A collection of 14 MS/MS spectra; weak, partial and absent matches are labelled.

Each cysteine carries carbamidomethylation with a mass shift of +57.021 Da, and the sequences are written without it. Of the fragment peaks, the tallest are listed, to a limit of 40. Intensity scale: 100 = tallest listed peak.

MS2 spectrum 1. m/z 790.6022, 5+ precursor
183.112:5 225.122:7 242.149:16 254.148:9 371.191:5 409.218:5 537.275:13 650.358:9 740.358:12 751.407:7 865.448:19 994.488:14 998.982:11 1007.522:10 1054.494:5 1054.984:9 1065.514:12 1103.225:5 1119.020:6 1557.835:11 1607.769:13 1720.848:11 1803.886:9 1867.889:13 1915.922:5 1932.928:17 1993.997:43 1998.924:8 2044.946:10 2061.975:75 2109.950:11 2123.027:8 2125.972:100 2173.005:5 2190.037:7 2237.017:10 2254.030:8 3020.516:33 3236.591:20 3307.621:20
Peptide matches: {"VTALEQASEPPRPAEHLEPSHDAGREEAATTALAGLAR": 0.60}
Marked peaks: [(1994.00, "y20"), (3020.52, "y29"), (3236.59, "y31"), (3307.62, "y32"), (242.15, "int(LAG)"), (1557.84, "y16"), (1007.52, "y29+++"), (254.15, "b3-H2O"), (2123.03, "y21"), (371.19, "int(LEQ)"), (183.11, "b2-H2O"), (1103.23, "y32+++")]

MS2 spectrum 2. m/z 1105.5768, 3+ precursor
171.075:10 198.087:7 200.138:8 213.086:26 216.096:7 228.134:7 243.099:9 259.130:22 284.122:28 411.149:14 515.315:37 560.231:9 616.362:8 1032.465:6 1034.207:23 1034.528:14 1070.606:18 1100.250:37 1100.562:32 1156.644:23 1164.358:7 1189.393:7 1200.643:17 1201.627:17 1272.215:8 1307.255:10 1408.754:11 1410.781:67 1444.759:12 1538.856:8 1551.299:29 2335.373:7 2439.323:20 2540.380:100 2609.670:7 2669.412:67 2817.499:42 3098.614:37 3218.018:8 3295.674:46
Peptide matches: {"QSPDAFETEVAAQLAAFKPIGGEIEVTPSALK": 0.90}
Mods: none; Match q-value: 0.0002; Organism: Homo sapiens
Marked peaks: [(2540.38, "y25"), (1410.78, "y14"), (2669.41, "y26"), (515.32, "y5"), (284.12, "int(PDA)"), (213.09, "int(PD)"), (2439.32, "y24"), (1070.61, "y21++"), (1200.64, "y12"), (411.15, "b4-NH3"), (1408.75, "y27++"), (560.23, "int(PDAFE)"), (616.36, "y6"), (1538.86, "y15"), (216.10, "b2"), (198.09, "b2-H2O"), (228.13, "int(IGG)")]

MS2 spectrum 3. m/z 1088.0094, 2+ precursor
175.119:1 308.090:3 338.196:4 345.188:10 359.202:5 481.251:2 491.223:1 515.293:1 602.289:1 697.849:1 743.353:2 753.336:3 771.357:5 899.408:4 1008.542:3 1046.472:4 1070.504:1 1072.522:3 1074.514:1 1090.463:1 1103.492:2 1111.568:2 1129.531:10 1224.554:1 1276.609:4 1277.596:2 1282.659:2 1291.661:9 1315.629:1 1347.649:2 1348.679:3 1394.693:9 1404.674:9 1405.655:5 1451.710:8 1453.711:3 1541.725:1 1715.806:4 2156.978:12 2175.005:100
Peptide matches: {"VSCISSHGAFGPNSAACLPSR": 0.90}
Mods: only the fixed ones; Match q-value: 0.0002; Organism: Homo sapiens
Marked peaks: [(2175.01, "prec"), (1129.53, "y11"), (1404.67, "y14"), (359.20, "y3"), (1276.61, "y12"), (1046.47, "b10"), (899.41, "b9"), (1715.81, "y17"), (753.34, "b7-H2O"), (1072.52, "y10"), (1347.65, "y13"), (1103.49, "b11"), (1541.73, "y15"), (175.12, "y1")]

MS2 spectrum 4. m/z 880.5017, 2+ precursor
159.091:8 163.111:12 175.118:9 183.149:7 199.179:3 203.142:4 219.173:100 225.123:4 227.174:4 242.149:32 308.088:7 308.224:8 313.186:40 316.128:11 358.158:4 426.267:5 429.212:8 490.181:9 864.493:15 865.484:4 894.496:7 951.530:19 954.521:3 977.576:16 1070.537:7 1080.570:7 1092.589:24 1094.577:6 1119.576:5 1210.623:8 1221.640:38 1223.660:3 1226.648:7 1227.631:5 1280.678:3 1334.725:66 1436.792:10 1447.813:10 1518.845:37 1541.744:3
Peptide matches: {"LQAILEDIQVTLFTR": 0.99}
Mods: none; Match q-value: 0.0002; Organism: Homo sapiens
Marked peaks: [(1334.73, "y11"), (313.19, "b3"), (1221.64, "y10"), (1518.85, "y13"), (242.15, "b2"), (977.58, "y8"), (864.49, "y7"), (1447.81, "y12"), (175.12, "y1"), (426.27, "b4"), (225.12, "b2-NH3"), (358.16, "int(LED)"), (227.17, "int(IL)"), (199.18, "int(IL-CO)")]

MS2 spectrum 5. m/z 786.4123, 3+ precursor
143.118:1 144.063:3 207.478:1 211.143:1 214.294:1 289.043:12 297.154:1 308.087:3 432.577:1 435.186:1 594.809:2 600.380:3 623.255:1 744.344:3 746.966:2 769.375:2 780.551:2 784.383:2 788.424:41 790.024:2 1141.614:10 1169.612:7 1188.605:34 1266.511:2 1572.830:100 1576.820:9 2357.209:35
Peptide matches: none found

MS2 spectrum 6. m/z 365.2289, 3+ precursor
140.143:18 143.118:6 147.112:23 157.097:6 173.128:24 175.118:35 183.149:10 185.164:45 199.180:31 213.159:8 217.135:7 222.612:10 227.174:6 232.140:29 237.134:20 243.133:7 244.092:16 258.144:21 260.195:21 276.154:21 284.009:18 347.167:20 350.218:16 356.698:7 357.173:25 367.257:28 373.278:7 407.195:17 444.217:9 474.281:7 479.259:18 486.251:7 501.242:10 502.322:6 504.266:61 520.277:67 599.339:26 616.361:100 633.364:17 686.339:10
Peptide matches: {"VHLKVLAGEK": 0.55}
Marked peaks: [(616.36, "y6"), (599.34, "y6-NH3"), (147.11, "y1"), (258.14, "y2-H2O"), (276.15, "y2"), (237.13, "b2"), (350.22, "b3"), (474.28, "b9++")]

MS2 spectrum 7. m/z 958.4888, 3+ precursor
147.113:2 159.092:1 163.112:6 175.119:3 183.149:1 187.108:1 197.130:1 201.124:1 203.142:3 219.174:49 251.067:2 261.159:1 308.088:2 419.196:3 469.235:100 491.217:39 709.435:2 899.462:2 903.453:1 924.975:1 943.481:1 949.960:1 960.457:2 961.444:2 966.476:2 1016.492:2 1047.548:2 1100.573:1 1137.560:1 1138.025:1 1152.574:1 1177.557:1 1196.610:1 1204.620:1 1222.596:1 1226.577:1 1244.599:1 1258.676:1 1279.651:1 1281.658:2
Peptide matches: no peptide assigned

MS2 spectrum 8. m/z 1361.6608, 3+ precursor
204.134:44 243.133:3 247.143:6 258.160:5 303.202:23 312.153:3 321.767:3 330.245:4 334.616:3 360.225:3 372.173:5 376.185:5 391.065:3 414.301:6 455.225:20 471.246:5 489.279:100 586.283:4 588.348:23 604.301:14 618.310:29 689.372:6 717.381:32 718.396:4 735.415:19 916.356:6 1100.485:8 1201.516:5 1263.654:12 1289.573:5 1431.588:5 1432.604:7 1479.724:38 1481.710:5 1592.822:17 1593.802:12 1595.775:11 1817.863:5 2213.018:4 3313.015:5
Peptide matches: {"FVIEEVPGELM[Oxidation]QEDLATDDVMLLDTWDQVFVWVGK": 0.50, "FVIEEVPGELMQEDLATDDVM[Oxidation]LLDTWDQVFVWVGK": 0.40}
Localization is not certain.
Marked peaks for the first candidate: [(204.13, "y2"), (1479.72, "y12"), (717.38, "b6"), (618.31, "b5"), (588.35, "y5"), (303.20, "y3"), (735.42, "y6"), (1592.82, "y13"), (1263.65, "y10"), (247.14, "b2"), (372.17, "int(IEE)"), (471.25, "int(VIEE)"), (718.40, "y6-NH3"), (243.13, "int(IE)"), (360.23, "b3")]

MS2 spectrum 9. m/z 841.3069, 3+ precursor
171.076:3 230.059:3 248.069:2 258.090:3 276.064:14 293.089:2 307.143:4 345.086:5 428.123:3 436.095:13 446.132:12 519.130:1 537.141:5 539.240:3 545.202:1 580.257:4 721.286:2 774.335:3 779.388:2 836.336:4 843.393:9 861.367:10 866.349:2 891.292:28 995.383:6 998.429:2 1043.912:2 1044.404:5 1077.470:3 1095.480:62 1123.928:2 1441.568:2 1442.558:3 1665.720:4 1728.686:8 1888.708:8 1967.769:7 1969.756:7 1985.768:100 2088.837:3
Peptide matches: {"CDCTPCGTEACDPHSGHCLCK": 0.99}
Mods: only the fixed ones; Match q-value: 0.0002; Organism: Homo sapiens
Marked peaks: [(1985.77, "y17"), (1095.48, "y9"), (276.06, "b2"), (436.10, "b3"), (861.37, "y7"), (1728.69, "y15"), (1888.71, "y16"), (1967.77, "y17-H2O"), (537.14, "b4"), (836.34, "y14++"), (307.14, "y2"), (580.26, "y4"), (1077.47, "y9-H2O"), (774.34, "y6"), (539.24, "y9-H2O++"), (1442.56, "y12 isotope"), (258.09, "int(PC)"), (248.07, "a2"), (1441.57, "y12"), (1043.91, "y18++"), (998.43, "y8"), (1123.93, "y19++"), (721.29, "y12++"), (519.13, "b4-H2O"), (545.20, "int(PCGTE)")]

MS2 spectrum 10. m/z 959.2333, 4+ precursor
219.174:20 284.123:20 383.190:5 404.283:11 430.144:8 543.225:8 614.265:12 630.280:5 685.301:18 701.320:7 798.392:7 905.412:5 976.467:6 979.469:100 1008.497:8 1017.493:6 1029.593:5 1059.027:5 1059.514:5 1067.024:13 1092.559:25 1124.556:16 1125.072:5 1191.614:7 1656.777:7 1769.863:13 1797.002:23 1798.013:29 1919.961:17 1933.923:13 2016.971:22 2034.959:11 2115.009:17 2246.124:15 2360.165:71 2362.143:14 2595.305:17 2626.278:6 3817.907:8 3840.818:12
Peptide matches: {"LGTIRPSSSVM[Oxidation]NMHEIYTVLNPGEVLPTAFEASEK": 0.55, "LGTIRPSSSVMNM[Oxidation]HEIYTVLNPGEVLPTAFEASEK": 0.35}
Localization is not certain.
Organism: Homo sapiens
Marked peaks for the first candidate: [(979.47, "y9"), (2360.17, "b21"), (1092.56, "y10"), (284.12, "int(PGE)"), (2246.12, "b20"), (1067.02, "b19++"), (1769.86, "b16"), (1656.78, "b15"), (1191.61, "y11"), (1017.49, "b18++"), (2626.28, "b24-NH3"), (383.19, "int(PGEV)")]

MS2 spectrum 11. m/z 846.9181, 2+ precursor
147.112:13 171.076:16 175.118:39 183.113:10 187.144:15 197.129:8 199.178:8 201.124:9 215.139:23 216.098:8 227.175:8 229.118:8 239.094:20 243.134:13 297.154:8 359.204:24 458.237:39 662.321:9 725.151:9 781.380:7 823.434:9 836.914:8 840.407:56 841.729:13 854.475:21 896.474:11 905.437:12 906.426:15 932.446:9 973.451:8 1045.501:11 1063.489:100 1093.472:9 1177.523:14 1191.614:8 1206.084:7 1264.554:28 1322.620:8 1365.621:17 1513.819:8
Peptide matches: {"LTITSNPEMTFPGER": 0.95}
Mods: none; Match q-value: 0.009; Organism: Homo sapiens
Marked peaks: [(1063.49, "y9"), (458.24, "y4"), (175.12, "y1"), (1264.55, "y11"), (215.14, "b2"), (1365.62, "y12"), (187.14, "a2"), (1177.52, "y10"), (197.13, "b2-H2O"), (781.38, "y14-H2O++")]

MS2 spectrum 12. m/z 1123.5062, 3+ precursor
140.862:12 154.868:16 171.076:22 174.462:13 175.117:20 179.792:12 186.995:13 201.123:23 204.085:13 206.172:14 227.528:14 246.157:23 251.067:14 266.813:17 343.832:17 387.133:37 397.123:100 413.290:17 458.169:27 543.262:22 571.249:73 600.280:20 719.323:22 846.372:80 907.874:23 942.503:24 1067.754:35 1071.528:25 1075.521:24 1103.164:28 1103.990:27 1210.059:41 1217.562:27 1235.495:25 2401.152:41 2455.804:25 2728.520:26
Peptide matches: unassigned

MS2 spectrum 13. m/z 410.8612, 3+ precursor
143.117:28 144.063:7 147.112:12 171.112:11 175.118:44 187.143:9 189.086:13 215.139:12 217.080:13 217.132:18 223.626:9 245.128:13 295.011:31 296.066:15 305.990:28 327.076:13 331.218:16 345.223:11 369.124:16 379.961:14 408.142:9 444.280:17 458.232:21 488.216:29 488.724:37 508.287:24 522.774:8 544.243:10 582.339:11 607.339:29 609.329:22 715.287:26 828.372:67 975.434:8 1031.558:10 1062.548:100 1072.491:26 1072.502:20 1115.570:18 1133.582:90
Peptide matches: no peptide assigned

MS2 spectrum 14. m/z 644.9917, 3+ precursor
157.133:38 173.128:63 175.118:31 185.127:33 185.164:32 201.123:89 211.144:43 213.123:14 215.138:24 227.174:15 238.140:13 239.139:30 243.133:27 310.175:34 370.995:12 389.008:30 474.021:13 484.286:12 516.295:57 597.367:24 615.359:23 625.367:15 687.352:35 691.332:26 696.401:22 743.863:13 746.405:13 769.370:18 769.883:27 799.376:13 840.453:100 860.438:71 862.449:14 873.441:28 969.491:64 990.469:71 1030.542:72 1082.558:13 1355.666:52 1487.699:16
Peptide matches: not identified

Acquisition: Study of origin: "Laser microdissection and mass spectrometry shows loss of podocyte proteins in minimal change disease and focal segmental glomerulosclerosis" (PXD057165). Material from Homo sapiens was analysed. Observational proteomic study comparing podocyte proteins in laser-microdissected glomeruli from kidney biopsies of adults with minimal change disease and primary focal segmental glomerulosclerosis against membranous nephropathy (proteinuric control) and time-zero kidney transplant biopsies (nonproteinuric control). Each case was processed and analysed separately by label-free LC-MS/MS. Peptides were produced with trypsin as the protease. These spectra were measured on Q Exactive.